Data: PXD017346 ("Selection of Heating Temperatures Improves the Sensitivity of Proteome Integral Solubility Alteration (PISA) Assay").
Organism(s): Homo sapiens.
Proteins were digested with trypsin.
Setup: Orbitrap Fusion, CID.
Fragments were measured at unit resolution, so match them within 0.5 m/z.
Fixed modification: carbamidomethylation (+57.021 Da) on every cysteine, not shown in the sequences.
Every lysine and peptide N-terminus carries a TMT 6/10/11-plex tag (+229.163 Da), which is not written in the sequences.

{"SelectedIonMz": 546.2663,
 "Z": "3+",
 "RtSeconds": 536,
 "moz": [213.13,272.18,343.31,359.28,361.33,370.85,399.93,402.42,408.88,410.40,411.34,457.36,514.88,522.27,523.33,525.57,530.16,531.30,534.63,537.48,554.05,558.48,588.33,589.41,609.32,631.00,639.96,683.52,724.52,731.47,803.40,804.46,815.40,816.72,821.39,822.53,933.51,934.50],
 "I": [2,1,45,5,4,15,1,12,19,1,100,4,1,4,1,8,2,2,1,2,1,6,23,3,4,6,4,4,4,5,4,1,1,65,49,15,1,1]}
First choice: DVSGPMPDSYSPR 0.99
Molecular formula: C67[13C]4H110N17[15N]O24S
Precursor mass error: +0.3 ppm
Share of listed intensity explained: 75%
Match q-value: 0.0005
From protein: Valine--tRNA ligase (VARS1, P26640)
Residues: 291-303
Protein's organism: Homo sapiens
Measured neutral mass: 1635.777 Da
Annotation: 272.18 -> y2; 343.31 -> b5++; 359.28 -> y3; 402.42 -> y7-H2O++; 408.88 -> b6++; 411.34 -> y7++; 457.36 -> b7++; 522.27 -> y4; 523.33 -> y4 isotope; 525.57 -> y9++; 558.48 -> b9++; 588.33 -> b4; 589.41 -> b4 isotope; 609.32 -> y5; 631.00 -> b10-H2O++; 639.96 -> b10++; 683.52 -> b11++; 724.52 -> y6; 803.40 -> y7-H2O; 804.46 -> y7-H2O isotope; 821.39 -> y7; 822.53 -> y7 isotope